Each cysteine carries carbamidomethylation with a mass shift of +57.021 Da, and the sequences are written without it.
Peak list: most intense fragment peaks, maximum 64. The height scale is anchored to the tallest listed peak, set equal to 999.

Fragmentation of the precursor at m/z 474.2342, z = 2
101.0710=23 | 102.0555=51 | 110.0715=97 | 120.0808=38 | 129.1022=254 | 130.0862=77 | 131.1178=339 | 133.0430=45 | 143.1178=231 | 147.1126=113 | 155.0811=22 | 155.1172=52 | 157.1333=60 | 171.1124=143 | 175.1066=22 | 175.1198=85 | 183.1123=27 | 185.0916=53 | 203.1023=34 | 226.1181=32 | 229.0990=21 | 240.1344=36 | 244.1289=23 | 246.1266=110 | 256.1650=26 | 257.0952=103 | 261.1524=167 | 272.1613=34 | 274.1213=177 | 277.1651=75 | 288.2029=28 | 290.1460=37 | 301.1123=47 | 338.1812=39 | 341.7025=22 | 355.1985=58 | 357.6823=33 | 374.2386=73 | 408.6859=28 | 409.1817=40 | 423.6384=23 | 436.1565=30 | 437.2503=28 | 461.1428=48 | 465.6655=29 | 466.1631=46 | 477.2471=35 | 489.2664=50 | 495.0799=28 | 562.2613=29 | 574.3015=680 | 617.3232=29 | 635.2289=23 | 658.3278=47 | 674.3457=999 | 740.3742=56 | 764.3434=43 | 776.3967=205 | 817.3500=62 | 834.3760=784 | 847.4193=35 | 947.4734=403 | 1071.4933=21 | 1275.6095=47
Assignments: y1 +K (147.1126), y2 +N (261.1524), y3 +L (374.2386), y4 +D (489.2664), y5 +Q (617.3232), y6 +G (674.3457), y7 +C (834.3760), b2 +LC (274.1213), y1-H2O (129.1022), y1-NH3 (130.0862), y2-NH3 (244.1289), y7-NH3 (817.3500), y7-H2O^2+ (408.6859), y7-NH3^2+ (409.1817), a2 (246.1266), int GQD (301.1123), int CGQD (461.1428), immonium Q (101.0710), immonium C(cam) (133.0430)
Best candidate: LCGQDLNK [99%]
Calculated monoisotopic mass: 946.4542 Da
Error: -0.4 ppm
Share of listed intensity explained: 47%
Backbone bonds with an ion: 7 of 7
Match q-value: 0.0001
Protein: UDP-N-acetylglucosamine--dolichyl-phosphate N-acetylglucosaminephosphotransferase (DPAGT1, Q9H3H5)
Location: 41-48
Species: Homo sapiens
Observed mass: 946.454 Da

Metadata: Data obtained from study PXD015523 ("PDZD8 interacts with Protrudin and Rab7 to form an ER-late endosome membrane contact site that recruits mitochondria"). This sample is of Homo sapiens origin. The study identifies interaction partners of the ER protein PDZD8 and of Protrudin (ZFYVE27) to characterise an ER–late endosome membrane contact site. Endogenous proteins were immunoprecipitated from crosslinked HCT116 cells with anti-PDZD8 or anti-Protrudin antibodies, or without antibody as control, in three biological replicates each, and analysed by label-free mass spectrometry. Conditions of this sample: strain: HCT116; material: cells; treatment: DSP crosslinking; extract: immunoprecipitation, on-bead tryptic digest. Proteins were cut into peptides with trypsin. Analysis was carried out on Q Exactive Plus. Fragment m/z values are singly charged equivalents where a charge could be assigned, and as recorded otherwise.